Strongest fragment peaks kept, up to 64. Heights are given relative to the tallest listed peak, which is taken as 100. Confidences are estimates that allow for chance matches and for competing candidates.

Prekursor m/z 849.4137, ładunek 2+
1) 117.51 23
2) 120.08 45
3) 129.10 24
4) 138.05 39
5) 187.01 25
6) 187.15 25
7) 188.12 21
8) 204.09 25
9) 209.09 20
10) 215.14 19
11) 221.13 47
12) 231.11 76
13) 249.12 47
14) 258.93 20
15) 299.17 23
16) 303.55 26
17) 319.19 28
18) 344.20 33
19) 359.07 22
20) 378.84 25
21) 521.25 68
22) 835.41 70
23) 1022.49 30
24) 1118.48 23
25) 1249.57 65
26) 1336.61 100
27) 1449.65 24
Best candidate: FTLSGGNWNTVSDTAK
Confidence: probable, 90%
Other candidates: -
Mods: none
Formula: C74H112N20O26
Precursor mass error: +4.2 ppm
Backbone bonds with an ion: 6 of 15
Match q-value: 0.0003
From protein: Ribosomal protein S6 kinase (RPS6KA1, A0AAA9SJ92)
Position in protein: 667-682
Peak labels: y13 at 1336.61, b2-H2O at 231.11, y8 at 835.41, y5 at 521.25, y12 at 1249.57, b2 at 249.12, a2 at 221.13, Imm-F at 120.08, b3-H2O at 344.20, y3 at 319.19, y1-H2O at 129.10

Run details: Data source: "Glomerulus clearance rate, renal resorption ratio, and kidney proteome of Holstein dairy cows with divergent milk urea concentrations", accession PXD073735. The sample was taken from Bos taurus. The proteins were cleaved with trypsin. The instrument was Q Exactive HF.